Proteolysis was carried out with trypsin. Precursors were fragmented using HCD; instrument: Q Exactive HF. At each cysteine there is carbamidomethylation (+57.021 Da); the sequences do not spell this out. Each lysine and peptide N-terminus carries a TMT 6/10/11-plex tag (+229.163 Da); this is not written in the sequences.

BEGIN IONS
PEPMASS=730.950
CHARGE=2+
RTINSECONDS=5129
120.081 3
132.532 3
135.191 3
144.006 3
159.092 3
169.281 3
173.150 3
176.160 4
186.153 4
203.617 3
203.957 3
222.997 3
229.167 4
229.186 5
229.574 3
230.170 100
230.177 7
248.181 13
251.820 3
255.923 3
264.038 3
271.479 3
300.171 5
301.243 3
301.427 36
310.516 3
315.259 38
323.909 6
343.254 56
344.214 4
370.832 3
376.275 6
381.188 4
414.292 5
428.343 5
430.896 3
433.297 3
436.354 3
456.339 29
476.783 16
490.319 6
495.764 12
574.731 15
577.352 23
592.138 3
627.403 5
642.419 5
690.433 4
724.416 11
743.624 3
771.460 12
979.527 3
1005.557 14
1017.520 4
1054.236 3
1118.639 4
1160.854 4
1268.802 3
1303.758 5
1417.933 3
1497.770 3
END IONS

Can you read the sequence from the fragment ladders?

At charge 2+, a precursor m/z of 730.950 gives a neutral mass of 1459.885 Da.

y ladder as read from the C-terminus, with water plus a proton (19.018) as the base:
y1 376.275: +357.257 = K(+229.16)
y2 433.297: +57.022 = G
y3 490.319: +57.022 = G
y4 577.352: +87.033 = S
y5 690.433: +113.081 = L/I
y7 1005.557: +315.124 = tentatively E + W, order unknown
y8 1118.639: +113.082 = L/I
Final y -> MH+: 342.25 = L/I with the terminal +229.16

b ions, from the N-terminus, starting at a proton (1.007):
b1 343.254: +342.247 = L/I with the terminal +229.16
b2 456.339: +113.085 = L/I
b3 642.419: +186.080 = W
b4 771.460: +129.041 = E

Matched to LIWEISGGK, 1459.880 Da calc. Telling L from I takes more than these masses.

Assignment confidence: almost certain
Labelled peaks: 159.092 [imm W] | 230.170 [intact tag] | 315.259 [a1] | 343.254 [b1] | 376.275 [y1] | 428.343 [a2] | 433.297 [y2] | 456.339 [b2] | 490.319 [y3] | 577.352 [y4] | 642.419 [b3] | 690.433 [y5] | 771.460 [b4] | 1005.557 [y7] | 1118.639 [y8]